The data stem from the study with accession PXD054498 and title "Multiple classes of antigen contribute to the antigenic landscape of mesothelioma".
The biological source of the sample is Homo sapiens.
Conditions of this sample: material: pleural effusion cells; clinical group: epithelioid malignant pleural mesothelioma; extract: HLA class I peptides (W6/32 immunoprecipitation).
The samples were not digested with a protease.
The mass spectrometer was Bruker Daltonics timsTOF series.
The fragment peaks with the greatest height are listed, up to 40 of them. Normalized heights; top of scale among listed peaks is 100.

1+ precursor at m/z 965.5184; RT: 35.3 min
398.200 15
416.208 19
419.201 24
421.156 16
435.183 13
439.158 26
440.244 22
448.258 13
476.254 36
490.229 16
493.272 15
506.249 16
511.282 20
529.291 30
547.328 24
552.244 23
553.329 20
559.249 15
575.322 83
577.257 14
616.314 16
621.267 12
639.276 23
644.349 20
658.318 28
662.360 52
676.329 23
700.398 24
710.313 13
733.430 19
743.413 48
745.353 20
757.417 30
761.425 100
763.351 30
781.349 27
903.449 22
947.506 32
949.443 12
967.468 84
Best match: HAGPIVSVW (high, 99%)
Calculated monoisotopic mass: 964.5131 Da; Protein match: Regulation of nuclear pre-mRNA domain-containing protein 1B (RPRD1B, Q9NQG5); Residues: 36-44; Protein's organism: Homo sapiens; Precursor neutral mass: 964.511 Da
Fragment ions:
mz,ion
700.398,y6
757.417,y7
476.254,b5
575.322,b6
662.360,b7
761.425,b8
644.349,b7-H2O
743.413,b8-H2O
448.258,a5
547.328,a6
733.430,a8
947.506,precursor-H2O